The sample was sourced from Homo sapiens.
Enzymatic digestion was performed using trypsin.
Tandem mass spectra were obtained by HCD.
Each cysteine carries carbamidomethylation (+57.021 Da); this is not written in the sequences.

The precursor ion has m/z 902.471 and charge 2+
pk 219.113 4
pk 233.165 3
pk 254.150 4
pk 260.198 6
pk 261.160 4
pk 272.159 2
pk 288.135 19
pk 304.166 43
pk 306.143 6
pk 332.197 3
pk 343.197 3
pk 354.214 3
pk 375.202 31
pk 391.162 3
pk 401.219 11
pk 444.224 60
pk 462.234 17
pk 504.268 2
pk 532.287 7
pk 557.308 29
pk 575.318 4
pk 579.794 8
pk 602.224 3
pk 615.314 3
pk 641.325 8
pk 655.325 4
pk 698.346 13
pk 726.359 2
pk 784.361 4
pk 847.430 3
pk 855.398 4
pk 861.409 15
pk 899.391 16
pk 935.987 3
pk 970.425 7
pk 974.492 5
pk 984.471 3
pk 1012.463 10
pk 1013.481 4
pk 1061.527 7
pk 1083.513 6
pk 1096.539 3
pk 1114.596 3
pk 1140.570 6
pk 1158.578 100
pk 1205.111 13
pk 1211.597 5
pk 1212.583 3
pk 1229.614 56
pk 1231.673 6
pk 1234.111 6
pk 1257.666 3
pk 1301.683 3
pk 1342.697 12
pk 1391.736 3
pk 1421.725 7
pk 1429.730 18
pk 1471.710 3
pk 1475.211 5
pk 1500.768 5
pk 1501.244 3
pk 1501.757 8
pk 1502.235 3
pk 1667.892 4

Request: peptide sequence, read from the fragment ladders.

Neutral precursor mass: 1802.927 Da, from m/z 902.471 at charge 2+.

The y ions, taken from the C-terminus, build up from water plus a proton (19.018):
y2 260.198: +241.180 = maybe K + L/I; order not shown
y4 504.268: +244.070 = maybe D + E, or M(+15.99) + P; order not shown
y5 641.325: +137.057 = H
y6 698.346: +57.021 = G
y7 861.409: +163.063 = Y
y8 974.492: +113.083 = L/I
y9 1061.527: +87.035 = S
y10 1158.578: +97.051 = P
y11 1229.614: +71.036 = A
y12 1342.697: +113.083 = L/I
y14 1500.768: +158.071 = maybe A + S, or G + T; order not shown
What remains between the final y ion and the whole peptide (MH+)? 303.17 = maybe F + R; order not shown

b-ion ladder, read starting at the N-terminus, from a single proton (1.007):
b2 304.166: +303.159 = maybe F + R; order not shown
b3 375.202: +71.036 = A
b4 462.234: +87.032 = S
b5 575.318: +113.084 = L/I

That gives (303.159 Da)ASLAPSLYGH(244.070 Da)(241.180 Da); these steps do not settle the rest. L = Leu or Ile.

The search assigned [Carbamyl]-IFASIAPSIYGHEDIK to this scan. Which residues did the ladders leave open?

Gap 303.159 -> [Carbamyl]-IF (303.158)
Gap 244.070 -> ED (244.070)
Gap 241.180 -> IK (241.179)
Whole peptide: calculated 1802.920 Da, measured 1802.927.

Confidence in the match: 99%
Annotated peaks: internal-FA = 219.113, internal-ASI-H2O = 254.150, y_2 = 260.198, internal-ASI = 272.159, internal-FAS-H2O = 288.135, b_2 = 304.166, internal-FAS = 306.143, internal-ASIA = 343.197, b_3 = 375.202, b_4-H2O = 444.224, b_4 = 462.234, y_4 = 504.268, b_5-H2O = 557.308, b_5 = 575.318, y_10++ = 579.794, y_11++ = 615.314, y_5 = 641.325, y_6 = 698.346, y_7 = 861.409, y_8 = 974.492, y_9 = 1061.527, y_10-H2O = 1140.570, y_10 = 1158.578, y_11-H2O = 1211.597, y_11-NH3 = 1212.583, y_11 = 1229.614, y_12 = 1342.697, y_14 = 1500.768